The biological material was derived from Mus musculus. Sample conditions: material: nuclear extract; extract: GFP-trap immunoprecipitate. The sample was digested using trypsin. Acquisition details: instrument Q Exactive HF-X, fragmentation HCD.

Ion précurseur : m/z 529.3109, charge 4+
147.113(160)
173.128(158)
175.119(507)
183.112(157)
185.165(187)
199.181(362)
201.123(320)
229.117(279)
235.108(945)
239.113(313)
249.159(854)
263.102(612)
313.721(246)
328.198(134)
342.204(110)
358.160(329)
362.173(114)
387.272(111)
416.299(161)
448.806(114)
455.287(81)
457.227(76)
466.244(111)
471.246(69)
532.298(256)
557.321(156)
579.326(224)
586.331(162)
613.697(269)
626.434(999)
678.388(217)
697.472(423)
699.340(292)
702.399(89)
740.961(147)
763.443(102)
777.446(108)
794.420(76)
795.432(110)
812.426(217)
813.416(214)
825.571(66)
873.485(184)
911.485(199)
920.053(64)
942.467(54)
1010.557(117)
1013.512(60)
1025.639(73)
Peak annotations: 175.119: y1 +R, 416.299: y3 +LK, 626.434: y5 +PI, 313.721: y5++, 697.472: y6 +A, 825.571: y7 +K, 448.806: y8++ +A, 1025.639: y9 +E, 740.961: y13++, 249.159: a2, 342.204: int EIV, 358.160: int LDE, 457.227: int DEIV, 471.246: int LDEI
Candidate sequences:
* YLDEIVKEVEAKAPILKR: strong, 90%
Mods: none
Molecular formula: C97H164N24O28
Calculated monoisotopic mass: 2113.2147 Da
Matched intensity: 37%
Bond coverage: 8 of 17
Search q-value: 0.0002
Observed mass: 2113.214 Da